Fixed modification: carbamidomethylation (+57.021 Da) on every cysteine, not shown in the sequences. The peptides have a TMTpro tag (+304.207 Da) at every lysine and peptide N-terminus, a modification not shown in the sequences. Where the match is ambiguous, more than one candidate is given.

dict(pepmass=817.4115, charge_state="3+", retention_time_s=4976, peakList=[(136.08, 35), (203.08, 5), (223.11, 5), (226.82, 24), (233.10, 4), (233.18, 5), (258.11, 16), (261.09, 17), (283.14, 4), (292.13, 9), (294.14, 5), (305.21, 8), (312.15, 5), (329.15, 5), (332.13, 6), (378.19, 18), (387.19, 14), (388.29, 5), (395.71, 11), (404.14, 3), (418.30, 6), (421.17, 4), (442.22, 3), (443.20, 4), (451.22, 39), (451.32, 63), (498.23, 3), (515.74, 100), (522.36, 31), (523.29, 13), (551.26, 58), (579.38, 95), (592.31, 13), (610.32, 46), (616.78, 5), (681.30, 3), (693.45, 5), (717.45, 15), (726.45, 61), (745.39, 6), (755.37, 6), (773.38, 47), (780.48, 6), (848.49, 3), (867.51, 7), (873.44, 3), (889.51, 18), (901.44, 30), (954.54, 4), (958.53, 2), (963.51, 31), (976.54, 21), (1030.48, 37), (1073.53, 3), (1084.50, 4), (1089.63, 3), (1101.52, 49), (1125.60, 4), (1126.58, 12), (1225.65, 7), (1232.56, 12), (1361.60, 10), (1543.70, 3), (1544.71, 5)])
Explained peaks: 451.32 -> y1 +K | 522.36 -> y2 +A | 579.38 -> y3 +G | 726.45 -> y4 +F | 889.51 -> y5 +Y | 976.54 -> y6 +S | 1089.63 -> y7 +L | 523.29 -> b2 +SM | 610.32 -> b3 +S | 773.38 -> b4 +Y | 901.44 -> b5 +Q | 1030.48 -> b6 +E | 1101.52 -> b7 +A | 1232.56 -> b8 +M | 1361.60 -> b9 +E | 958.53 -> y6-H2O | 592.31 -> b3-H2O | 755.37 -> b4-H2O | 1084.50 -> b7-NH3 | 1543.70 -> b11-H2O | 873.44 -> a5 | 1073.53 -> a7 | 203.08 -> internal-AM | 233.10 -> internal-ME-CO | 258.11 -> internal-QE | 261.09 -> internal-ME | 292.13 -> internal-YQ | 329.15 -> internal-QEA | 332.13 -> internal-EAM | 421.17 -> internal-YQE | 136.08 -> imm Y | 305.21 -> cleaved tag | 1544.71 -> b11-H2O M+1
ID: SMSYQEAMELSYFGAK [secure, 99%]
Calculated monoisotopic mass: 2449.2155 Da
Precursor mass error: -1.1 ppm
Matched intensity: 62%
Bond coverage: 14 of 15
Stretches of unproven order: S1-M2
Probable co-eluting peptide: LLGEMDYVTGNSSSELK, 3+, precursor 817.77. Ions: 693.45 -> y3 | 717.45 -> b4 | 780.48 -> y4 | 848.49 -> b5 | 867.51 -> y5 | 954.54 -> y6 | 963.51 -> b6 | 1125.60 -> y8 | 1126.58 -> b7 | 1225.65 -> b8

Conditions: Proteins were cut into peptides with trypsin. The data come from Orbitrap Fusion Lumos.